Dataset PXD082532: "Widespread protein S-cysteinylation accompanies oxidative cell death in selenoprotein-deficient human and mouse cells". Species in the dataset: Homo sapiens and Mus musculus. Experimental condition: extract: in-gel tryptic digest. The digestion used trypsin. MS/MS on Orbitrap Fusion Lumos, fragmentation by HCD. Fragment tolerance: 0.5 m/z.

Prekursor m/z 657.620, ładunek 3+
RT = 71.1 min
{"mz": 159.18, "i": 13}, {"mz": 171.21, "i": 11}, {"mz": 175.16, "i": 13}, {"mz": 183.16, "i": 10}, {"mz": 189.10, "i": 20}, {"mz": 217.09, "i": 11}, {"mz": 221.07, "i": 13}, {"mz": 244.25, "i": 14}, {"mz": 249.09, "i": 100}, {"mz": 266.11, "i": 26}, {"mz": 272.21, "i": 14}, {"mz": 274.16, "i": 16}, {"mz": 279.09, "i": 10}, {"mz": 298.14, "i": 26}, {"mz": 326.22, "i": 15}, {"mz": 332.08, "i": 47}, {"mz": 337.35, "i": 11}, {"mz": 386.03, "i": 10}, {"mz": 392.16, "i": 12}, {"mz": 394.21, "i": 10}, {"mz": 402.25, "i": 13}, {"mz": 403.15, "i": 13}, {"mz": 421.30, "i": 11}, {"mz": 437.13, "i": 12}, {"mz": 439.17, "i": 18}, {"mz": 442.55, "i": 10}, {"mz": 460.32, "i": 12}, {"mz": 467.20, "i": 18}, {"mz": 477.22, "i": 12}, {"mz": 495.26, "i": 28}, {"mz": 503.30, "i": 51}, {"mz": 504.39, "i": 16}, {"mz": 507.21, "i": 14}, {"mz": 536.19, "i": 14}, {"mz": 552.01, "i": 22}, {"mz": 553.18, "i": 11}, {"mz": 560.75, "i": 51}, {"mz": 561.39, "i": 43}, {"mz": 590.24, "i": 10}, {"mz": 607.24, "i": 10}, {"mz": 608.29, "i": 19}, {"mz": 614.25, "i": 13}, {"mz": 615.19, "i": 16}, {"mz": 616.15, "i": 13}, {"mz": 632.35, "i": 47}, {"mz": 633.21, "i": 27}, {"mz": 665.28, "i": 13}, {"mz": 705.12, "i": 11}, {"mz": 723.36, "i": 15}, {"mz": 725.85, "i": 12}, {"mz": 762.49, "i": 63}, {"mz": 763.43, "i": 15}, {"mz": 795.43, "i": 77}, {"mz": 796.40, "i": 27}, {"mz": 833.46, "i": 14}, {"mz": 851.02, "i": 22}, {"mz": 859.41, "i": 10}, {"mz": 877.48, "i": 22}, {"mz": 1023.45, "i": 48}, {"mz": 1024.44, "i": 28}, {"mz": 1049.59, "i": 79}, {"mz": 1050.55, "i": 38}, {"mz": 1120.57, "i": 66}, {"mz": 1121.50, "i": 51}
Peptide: TDDYLDQPC(nem)YETINR (high, 99%)
Theoretical neutral mass: 1969.8364 Da; Backbone bonds with an ion: 12 of 14; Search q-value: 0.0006; Organism: Homo sapiens
Peaks accounted for: 175.16 is y1+; 402.25 is y3+; 503.30 is y4+; 632.35 is y5+; 795.43 is y6+; 1023.45 is y7+; 1120.57 is y8+; 560.75 is y8++; 217.09 is b2+; 332.08 is b3+; 495.26 is b4+; 608.29 is b5+; 723.36 is b6+; 477.22 is b4-H2O+; 590.24 is b5-H2O+; 725.85 is b11-H2O++; 189.10 is a2+; 467.20 is a4+; 504.39 is y4+ 13C; 796.40 is y6+ 13C; 1024.44 is y7+ 13C; 1121.50 is y8+ 13C